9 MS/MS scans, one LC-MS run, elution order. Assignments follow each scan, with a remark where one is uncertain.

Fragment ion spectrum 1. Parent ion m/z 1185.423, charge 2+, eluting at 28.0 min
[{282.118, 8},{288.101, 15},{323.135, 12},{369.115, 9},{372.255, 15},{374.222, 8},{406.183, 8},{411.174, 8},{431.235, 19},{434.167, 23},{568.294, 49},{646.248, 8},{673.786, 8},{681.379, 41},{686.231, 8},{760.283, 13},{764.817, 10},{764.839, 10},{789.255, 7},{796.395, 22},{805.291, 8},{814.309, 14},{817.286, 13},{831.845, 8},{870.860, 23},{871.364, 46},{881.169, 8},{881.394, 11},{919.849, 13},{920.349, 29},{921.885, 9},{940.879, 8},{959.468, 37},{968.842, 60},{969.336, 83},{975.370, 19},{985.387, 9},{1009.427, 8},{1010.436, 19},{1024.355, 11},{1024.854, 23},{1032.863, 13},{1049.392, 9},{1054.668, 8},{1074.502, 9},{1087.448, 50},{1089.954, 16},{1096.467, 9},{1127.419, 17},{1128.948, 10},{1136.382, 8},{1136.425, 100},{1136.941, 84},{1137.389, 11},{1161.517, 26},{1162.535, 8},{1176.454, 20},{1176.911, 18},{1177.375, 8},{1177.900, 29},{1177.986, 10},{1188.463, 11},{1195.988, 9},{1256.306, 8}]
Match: SSMQPDNS[Phospho]S[Phospho]DSDYDLHGAQR, probability 0.90 / SSMQPDNSS[Phospho]DS[Phospho]DYDLHGAQR, probability 0.05
The doubt is over which residue is modified.
Observed mass: 2368.831 Da
Annotation for the first candidate:
431.235 y4
568.294 y5 +H
681.379 y6 +L
796.395 y7 +D
959.468 y8 +Y
1074.502 y9 +D
1161.517 y10 +S
968.842 y16^2+
1032.863 y17^2+ +Q
434.167 b4
646.248 b6 +PD
760.283 b7 +N
919.849 y16-98^2+
1024.355 y17-17^2+
288.101 b3-18
1049.392 b19-98^2+
1136.425 parent-98^2+
1176.911 parent-17^2+
969.336 y16^2+ isotope
1024.854 y17-17^2+ isotope

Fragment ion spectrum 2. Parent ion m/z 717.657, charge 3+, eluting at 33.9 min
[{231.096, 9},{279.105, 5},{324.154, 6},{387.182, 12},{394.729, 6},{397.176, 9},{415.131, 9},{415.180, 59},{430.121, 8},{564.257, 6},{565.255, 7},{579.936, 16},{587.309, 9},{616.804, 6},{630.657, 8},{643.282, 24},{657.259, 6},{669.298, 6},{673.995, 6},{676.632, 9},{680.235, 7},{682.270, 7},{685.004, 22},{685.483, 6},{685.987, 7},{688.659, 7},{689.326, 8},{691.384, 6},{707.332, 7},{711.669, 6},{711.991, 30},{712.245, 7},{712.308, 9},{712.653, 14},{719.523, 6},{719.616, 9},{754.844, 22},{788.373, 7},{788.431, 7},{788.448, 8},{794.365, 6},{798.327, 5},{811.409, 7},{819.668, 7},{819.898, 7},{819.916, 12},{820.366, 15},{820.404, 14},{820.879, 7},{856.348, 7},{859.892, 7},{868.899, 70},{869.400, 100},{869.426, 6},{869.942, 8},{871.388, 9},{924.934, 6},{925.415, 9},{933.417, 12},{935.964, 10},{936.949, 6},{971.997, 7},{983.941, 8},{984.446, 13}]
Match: SPTEPMPPRGS[Phospho]LTGVQTC[Carbamidomethyl]R, probability 0.65 / SPTEPMPPRGSLT[Phospho]GVQTC[Carbamidomethyl]R, probability 0.25
The doubt is over which residue is modified.
Observed mass: 2149.949 Da
Annotation for the first candidate:
564.257 y4
754.844 y13^2+
820.366 y14^2+ +M
868.899 y15^2+ +P
933.417 y16^2+ +E
983.941 y17^2+ +T
415.180 b4
643.282 b6 +PM
794.365 b15^2+
819.916 y15-98^2+
859.892 y15-18^2+
397.176 b4-18
616.804 b12-98^2+
387.182 a4
685.004 parent-98^3+
711.669 parent-18^3+
711.991 parent-17^3+
231.096 internal-TE
869.400 y15^2+ isotope
984.446 y17^2+ isotope

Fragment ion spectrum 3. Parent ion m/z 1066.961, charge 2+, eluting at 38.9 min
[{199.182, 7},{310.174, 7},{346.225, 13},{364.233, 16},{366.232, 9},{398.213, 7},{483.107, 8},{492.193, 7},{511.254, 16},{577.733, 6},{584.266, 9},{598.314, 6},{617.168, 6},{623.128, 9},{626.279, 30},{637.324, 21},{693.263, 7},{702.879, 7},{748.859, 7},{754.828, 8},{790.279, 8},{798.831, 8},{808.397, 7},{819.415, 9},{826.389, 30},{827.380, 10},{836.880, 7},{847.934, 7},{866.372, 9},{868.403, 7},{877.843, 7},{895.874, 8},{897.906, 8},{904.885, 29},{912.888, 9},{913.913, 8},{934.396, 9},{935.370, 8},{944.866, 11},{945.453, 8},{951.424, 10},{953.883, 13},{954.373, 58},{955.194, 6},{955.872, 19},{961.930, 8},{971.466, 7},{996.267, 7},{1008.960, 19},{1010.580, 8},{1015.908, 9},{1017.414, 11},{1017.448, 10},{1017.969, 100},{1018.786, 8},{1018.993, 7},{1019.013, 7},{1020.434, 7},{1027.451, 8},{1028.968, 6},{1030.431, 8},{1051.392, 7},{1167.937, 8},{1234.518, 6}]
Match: IIHGSES[Phospho]MDSGISLDNSYK, probability 0.50 / IIHGSESMDS[Phospho]GISLDNSYK, probability 0.30 / IIHGS[Phospho]ESMDSGISLDNSYK, probability 0.05
The doubt is over which residue is modified.
Observed mass: 2131.907 Da
Annotation for the first candidate:
310.174 y2 +YK
511.254 y4 +NS
626.279 y5 +D
826.389 y7 +SL
953.883 y17^2+
364.233 b3 +IIH
637.324 b6 +GSE
935.370 b8 +S[Phospho]M
808.397 y7-18
904.885 y17-98^2+
944.866 y17-18^2+
346.225 b3-18
199.182 a2
1017.969 parent-98^2+

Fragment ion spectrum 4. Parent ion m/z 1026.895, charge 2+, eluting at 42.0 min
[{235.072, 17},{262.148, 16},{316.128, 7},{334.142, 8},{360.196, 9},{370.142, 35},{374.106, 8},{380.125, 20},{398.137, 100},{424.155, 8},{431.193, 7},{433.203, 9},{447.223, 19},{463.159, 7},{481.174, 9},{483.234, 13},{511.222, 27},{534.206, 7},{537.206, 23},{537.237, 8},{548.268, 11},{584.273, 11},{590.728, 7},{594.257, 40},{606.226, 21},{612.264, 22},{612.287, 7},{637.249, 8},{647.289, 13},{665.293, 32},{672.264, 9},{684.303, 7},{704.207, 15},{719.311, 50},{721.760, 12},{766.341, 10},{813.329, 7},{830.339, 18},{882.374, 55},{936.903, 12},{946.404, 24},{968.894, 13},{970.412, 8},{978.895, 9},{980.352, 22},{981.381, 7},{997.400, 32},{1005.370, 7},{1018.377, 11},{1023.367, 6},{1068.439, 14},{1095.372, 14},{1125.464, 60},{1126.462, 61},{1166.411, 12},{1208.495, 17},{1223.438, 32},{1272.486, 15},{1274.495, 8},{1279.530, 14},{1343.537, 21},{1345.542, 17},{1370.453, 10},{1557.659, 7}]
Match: M[Oxidation]SYLTAM[Oxidation]GADYLS[Phospho]C[Carbamidomethyl]DSR, probability 0.99
Observed mass: 2051.775 Da
Annotation:
262.148 y2 +SR
537.206 y4 +C[Carbamidomethyl]D
704.207 y5 +S[Phospho]
980.352 y7 +YL
1095.372 y8 +D
1166.411 y9 +A
1223.438 y10 +G
1370.453 y11 +M[Oxidation]
235.072 b2 +M[Oxidation]S
398.137 b3 +Y
511.222 b4 +L
612.264 b5 +T
830.339 b7 +AM[Oxidation]
606.226 y5-98
719.311 y6-98
882.374 y7-98
997.400 y8-98
1068.439 y9-98
1125.464 y10-98
1272.486 y11-98
1343.537 y12-98
672.264 y12-98^2+
1557.659 y14-98
380.125 b3-18
447.223 b4-64
548.268 b5-64
594.257 b5-18
665.293 b6-18
766.341 b7-64
370.142 a3
584.273 a5
1018.377 parent-17^2+
1126.462 y10-98 isotope

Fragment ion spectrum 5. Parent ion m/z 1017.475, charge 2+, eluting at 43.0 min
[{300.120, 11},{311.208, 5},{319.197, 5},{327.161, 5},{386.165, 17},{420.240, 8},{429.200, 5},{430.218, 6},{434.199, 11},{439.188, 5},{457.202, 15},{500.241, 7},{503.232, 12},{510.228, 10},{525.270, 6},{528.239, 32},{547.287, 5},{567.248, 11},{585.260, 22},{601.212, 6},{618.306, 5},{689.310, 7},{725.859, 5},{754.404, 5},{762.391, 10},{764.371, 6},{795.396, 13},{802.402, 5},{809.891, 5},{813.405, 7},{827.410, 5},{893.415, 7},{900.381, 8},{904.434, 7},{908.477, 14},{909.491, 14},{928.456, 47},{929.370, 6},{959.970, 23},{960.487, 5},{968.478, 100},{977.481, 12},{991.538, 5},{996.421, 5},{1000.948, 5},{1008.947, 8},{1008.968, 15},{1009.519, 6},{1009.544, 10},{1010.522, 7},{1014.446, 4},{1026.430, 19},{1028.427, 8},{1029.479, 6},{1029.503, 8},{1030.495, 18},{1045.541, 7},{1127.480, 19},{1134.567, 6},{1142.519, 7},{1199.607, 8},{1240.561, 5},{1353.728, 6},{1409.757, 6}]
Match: NRYS[Phospho]WLLQEQSETATK, probability 0.90
Observed mass: 2032.935 Da
Annotation:
319.197 y3 +ATK
420.240 y4 +T
764.371 y7 +QSE
893.415 y8 +E
1134.567 y10 +LQ
601.212 b4
900.381 b6 +WL
618.306 y6-18
503.232 b4-98
689.310 b5-98
802.402 b6-98
996.421 b7-17
968.478 parent-98^2+
1008.947 parent-17^2+
386.165 internal-QEQ

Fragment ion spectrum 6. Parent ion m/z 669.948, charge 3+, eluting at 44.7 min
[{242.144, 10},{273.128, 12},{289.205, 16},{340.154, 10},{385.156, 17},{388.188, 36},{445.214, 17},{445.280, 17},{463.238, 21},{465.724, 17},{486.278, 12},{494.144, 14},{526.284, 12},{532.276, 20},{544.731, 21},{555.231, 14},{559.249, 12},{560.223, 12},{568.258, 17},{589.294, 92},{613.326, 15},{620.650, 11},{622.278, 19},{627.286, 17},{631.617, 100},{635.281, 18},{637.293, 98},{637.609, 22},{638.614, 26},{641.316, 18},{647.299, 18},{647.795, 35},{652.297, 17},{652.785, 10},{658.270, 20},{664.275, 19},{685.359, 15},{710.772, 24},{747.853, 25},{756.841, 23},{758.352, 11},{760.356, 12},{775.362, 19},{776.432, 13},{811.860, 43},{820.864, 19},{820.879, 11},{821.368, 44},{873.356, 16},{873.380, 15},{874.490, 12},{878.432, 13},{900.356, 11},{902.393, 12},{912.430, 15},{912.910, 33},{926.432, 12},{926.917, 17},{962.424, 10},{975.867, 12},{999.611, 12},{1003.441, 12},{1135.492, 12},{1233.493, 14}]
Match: S[Phospho]SLEELHGDANWGEDLR, probability 0.55 / SS[Phospho]LEELHGDANWGEDLR, probability 0.35
The doubt is over which residue is modified.
Observed mass: 2006.822 Da
Annotation for the first candidate:
532.276 y4
589.294 y5 +G
775.362 y6 +W
388.188 y6^2+
445.214 y7^2+ +N
635.281 y11^2+
820.864 y14^2+ +EEL
560.223 b10^2+
1233.493 b11 +N
758.352 y6-17
811.860 y14-18^2+
912.430 y16-17^2+
641.316 b6-98
1135.492 b11-98
568.258 b11-98^2+
637.293 parent-98^3+
664.275 parent-17^3+

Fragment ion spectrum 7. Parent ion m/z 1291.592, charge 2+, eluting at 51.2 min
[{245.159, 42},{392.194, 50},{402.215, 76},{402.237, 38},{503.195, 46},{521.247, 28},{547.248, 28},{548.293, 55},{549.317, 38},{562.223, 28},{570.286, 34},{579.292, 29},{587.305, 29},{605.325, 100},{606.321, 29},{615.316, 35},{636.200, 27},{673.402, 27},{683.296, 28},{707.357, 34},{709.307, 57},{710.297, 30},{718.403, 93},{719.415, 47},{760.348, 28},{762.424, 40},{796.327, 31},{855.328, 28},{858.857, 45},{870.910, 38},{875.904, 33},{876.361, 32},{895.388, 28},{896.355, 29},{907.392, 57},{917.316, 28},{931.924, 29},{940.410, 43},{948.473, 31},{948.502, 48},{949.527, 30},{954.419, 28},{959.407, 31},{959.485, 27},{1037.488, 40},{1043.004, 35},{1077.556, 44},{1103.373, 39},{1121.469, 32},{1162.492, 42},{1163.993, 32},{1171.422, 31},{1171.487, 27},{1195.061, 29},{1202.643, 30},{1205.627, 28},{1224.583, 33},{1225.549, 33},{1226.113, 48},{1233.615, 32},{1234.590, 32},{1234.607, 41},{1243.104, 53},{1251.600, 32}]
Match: LKPFFEGMSQS[Phospho]SSQTEIGSLNSK, probability 0.30 / LKPFFEGMSQSS[Phospho]SQTEIGSLNSK, probability 0.25 / LKPFFEGMS[Phospho]QSSSQTEIGSLNSK, probability 0.20 / LKPFFEGMSQSSS[Phospho]QTEIGSLNSK, probability 0.15
The doubt is over which residue is modified.
Observed mass: 2581.169 Da
Annotation for the first candidate:
548.293 y5
605.325 y6 +G
718.403 y7 +I
948.502 y9 +TE
709.307 y13^2+
762.424 b6
1037.488 b9 +GMS
710.297 b12^2+ +QS[Phospho]S
587.305 y6-18
1233.615 y12-17
1162.492 y21-17^2+
1234.590 b11-98
392.194 internal-PFF

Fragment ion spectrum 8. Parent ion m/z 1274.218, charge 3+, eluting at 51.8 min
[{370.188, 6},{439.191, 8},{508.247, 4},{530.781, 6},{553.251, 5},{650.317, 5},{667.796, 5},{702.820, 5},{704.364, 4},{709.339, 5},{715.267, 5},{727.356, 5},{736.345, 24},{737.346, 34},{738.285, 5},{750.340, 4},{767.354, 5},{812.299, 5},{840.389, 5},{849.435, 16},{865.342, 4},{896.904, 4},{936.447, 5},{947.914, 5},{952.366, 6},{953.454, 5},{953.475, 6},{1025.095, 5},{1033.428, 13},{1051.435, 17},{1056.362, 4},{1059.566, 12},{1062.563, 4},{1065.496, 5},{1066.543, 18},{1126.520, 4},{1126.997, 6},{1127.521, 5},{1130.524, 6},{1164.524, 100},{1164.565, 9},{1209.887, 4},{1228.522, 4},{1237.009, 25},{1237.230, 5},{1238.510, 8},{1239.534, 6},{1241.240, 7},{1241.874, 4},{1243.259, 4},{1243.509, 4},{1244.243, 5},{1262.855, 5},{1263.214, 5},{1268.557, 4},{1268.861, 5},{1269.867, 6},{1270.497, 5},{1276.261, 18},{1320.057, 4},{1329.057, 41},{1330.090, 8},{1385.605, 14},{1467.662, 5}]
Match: LPQSGS[Phospho]QSSVIPSPPEDDEEEDNDEPLLSGSGDVSK, probability 0.35 / LPQS[Phospho]GSQSSVIPSPPEDDEEEDNDEPLLSGSGDVSK, probability 0.30 / LPQSGSQS[Phospho]SVIPSPPEDDEEEDNDEPLLSGSGDVSK, probability 0.20
The doubt is over which residue is modified.
Observed mass: 3819.632 Da
Annotation for the first candidate:
736.345 y8
849.435 y9 +L
1059.566 y11 +PL
709.339 y14^2+ +NDE
1237.009 y23^2+
1329.057 y25^2+ +PS
1385.605 y26^2+ +I
865.342 b8
952.366 b9 +S
1051.435 b10 +V
1164.524 b11 +I
1228.522 y23-17^2+
1320.057 y25-18^2+
767.354 b8-98
953.475 b10-98
1033.428 b10-18
1066.543 b11-98
1268.557 parent-17^3+

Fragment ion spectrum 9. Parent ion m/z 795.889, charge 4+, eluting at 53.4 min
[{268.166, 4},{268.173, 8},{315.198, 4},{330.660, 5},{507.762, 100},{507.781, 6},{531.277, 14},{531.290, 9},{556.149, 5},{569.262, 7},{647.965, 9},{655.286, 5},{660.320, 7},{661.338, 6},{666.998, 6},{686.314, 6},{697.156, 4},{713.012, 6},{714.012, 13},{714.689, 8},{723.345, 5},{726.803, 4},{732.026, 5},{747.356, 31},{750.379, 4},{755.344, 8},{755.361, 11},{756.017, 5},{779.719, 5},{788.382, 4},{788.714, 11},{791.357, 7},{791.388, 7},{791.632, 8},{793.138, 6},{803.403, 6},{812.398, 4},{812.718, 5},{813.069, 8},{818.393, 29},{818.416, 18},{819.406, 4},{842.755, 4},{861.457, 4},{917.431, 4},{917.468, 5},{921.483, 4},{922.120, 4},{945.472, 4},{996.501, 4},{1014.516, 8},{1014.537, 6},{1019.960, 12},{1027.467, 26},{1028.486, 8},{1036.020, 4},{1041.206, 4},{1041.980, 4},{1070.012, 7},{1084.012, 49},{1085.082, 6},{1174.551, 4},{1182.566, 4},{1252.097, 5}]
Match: LDSC[Carbamidomethyl]GKPGELGLPHPLS[Phospho]TGGLPVASEDGALR, probability 0.45 / LDSC[Carbamidomethyl]GKPGELGLPHPLST[Phospho]GGLPVASEDGALR, probability 0.30 / LDS[Phospho]C[Carbamidomethyl]GKPGELGLPHPLSTGGLPVASEDGALR, probability 0.10
The doubt is over which residue is modified.
Observed mass: 3179.527 Da
Annotation for the first candidate:
531.290 y5
660.320 y6 +E
747.356 y7 +S
818.393 y8 +A
917.468 y9 +V
1014.516 y10 +P
507.762 y10^2+
755.344 y15^2+
1027.467 b20^2+
1084.012 b21^2+ +L
755.361 b22^3+ +P
788.382 b23^3+ +V
996.501 y10-18
1252.097 b25-18^2+
791.388 parent-18^4+
791.632 parent-17^4+
268.166 internal-GLP

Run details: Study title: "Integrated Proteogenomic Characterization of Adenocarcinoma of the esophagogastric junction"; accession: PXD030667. This one is from Homo sapiens. Proteins were cut into peptides with trypsin. Spectra were acquired on autoflex.